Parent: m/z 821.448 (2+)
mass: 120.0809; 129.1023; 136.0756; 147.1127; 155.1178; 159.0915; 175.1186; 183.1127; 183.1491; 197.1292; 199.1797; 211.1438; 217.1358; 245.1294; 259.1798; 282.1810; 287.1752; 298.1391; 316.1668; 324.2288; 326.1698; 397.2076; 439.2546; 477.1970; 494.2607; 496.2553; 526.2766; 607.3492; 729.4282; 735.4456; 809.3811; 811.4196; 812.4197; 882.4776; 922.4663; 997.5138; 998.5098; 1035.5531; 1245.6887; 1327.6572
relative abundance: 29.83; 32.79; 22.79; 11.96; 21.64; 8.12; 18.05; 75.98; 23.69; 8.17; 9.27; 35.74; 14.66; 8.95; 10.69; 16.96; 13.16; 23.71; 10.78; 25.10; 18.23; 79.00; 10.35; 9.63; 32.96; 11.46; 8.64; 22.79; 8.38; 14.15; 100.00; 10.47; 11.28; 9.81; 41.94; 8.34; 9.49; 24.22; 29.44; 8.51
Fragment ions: 147.1127: y1; 496.2553: y3; 809.3811: y6; 922.4663: y7; 1035.5531: y8; 1245.6887: y10; 183.1127: b2; 282.1810: b3; 397.2076: b4; 494.2607: b5; 607.3492: b6; 129.1023: y1-H2O; 316.1668: y2-NH3; 155.1178: a2; 183.1491: int. PL-CO; 211.1438: int. PL; 324.2288: int. PLI; 326.1698: int. DPL; 439.2546: int. DPLI; 477.1970: int. PTDY; 136.0756: immonium Y; 159.0915: immonium W
Assignment: [Delta:H(2)C(2)]-VGVDPLIIPTDYWK (90%)
Modified residues: an acetaldehyde adduct on the N-terminus; Monoisotopic mass: 1640.8814 Da; Explained intensity: 75%; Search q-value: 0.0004; Neutral mass: 1640.881 Da

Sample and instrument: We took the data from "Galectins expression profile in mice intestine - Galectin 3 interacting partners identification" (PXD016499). Taxonomy: Mus musculus. The study asks whether glycolipid- and galectin-driven (GL-Lect) endocytosis operates in mouse intestinal enterocytes. Galectins in jejunum enterocyte lysates were enriched with lactose beads and identified by MS. His-tagged galectin-3 bound to jejunum (versus PBS alone) was pulled down with Ni-NTA to identify its binding partners. Jejunum enterocyte lysates (Triton X-100/NP40); lactose-agarose pull-down with on-bead trypsin/LysC digestion, or Gal3-His Ni-NTA pull-down, SDS-PAGE band, in-gel digestion, StageTip desalting; nanoLC-MS/MS on Q Exactive HF-X or Orbitrap Fusion. Experimental condition: strain: C57BL/6; material: jejunum enterocytes. Protein digestion was performed with trypsin. Spectra were acquired by HCD fragmentation.